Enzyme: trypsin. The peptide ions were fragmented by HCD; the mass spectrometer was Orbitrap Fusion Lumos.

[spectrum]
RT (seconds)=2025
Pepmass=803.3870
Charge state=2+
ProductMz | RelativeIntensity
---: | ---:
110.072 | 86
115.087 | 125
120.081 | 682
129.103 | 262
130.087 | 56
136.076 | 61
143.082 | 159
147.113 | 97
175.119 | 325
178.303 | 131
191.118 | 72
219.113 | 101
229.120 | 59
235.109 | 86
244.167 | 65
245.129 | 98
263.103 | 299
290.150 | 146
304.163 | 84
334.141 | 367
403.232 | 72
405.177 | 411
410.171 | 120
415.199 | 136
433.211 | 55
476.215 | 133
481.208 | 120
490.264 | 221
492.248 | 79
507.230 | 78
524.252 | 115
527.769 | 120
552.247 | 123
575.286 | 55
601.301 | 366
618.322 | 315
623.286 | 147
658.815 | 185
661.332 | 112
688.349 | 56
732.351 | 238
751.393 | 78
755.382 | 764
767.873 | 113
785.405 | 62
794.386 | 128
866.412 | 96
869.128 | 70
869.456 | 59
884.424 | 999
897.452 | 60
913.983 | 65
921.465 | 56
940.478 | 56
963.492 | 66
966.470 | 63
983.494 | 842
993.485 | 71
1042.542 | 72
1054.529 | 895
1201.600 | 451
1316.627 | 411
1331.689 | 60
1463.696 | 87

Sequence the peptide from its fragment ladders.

The precursor appears at m/z 803.3870 with charge 2+; its neutral mass is 1604.759 Da.

y ladder, read from the C-terminal end, beginning with water plus a proton (19.018):
y1 175.119: +156.101 = R
y3 403.232: +228.113 = a gap that could be D + L/I, or E + V, or M + P
y4 490.264: +87.032 = S
y5 618.322: +128.058 = Q
y6 755.382: +137.060 = H
y7 884.424: +129.042 = E
y8 983.494: +99.070 = V
y9 1054.529: +71.035 = A
y10 1201.600: +147.071 = F
y12 1463.696: +262.096 = a gap that could be D + F, or M + M
Taking the last y ion from MH+ leaves 142.07 = a gap consistent with A + A

The b ladder begins at 1.007 (a proton) and is read from the N-terminus:
b2 143.082: +142.075 = a gap consistent with A + A
b3 290.150: +147.068 = F
b4 405.177: +115.027 = D
b5 552.247: +147.070 = F
b6 623.286: +71.039 = A
b? 1316.627: +693.341 = residues not identified by this step
Between the last b ion and the whole peptide (MH+ - H2O): 271.13 = a gap that could be D + R

Given the precursor mass, the b ion at 1316.627 and the y ion at 403.232 break bonds that are 113.09 apart: L/I
Given the precursor mass, the b ion at 1316.627 and the y ion at 175.119 break bonds that are 115.03 apart: D

So far the sequence reads <gap 142.075>FDFAVEHQSLDR, with masses in place of the unread parts. Any L could be I.

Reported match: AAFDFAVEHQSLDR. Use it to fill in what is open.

AA weighs 142.074, for the gap of 142.075.
Peptide mass: 1604.758 Da (calculated).

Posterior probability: 99%
Identified fragments:
110.072: Imm-H
115.087: a2
120.081: Imm-F
143.082: b2
175.119: y1
191.118: AF-CO internal
219.113: AF internal
229.120: VE internal
235.109: FD-CO internal
263.103: FD internal
290.150: b3
334.141: AFD internal
403.232: y3
405.177: b4
410.171: FDF internal
433.211: DFAV internal
481.208: AFDF internal
490.264: y4
492.248: y8²⁺
524.252: a5
527.769: y9²⁺
552.247: b5
601.301: y10²⁺
618.322: y5
623.286: b6
658.815: b12²⁺
732.351: y12²⁺
755.382: y6
767.873: y13²⁺
794.386: precursor-H2O²⁺
866.412: y7-H2O
884.424: y7
966.470: y8-NH3
983.494: y8
1054.529: y9
1201.600: y10
1316.627: b12
1463.696: y12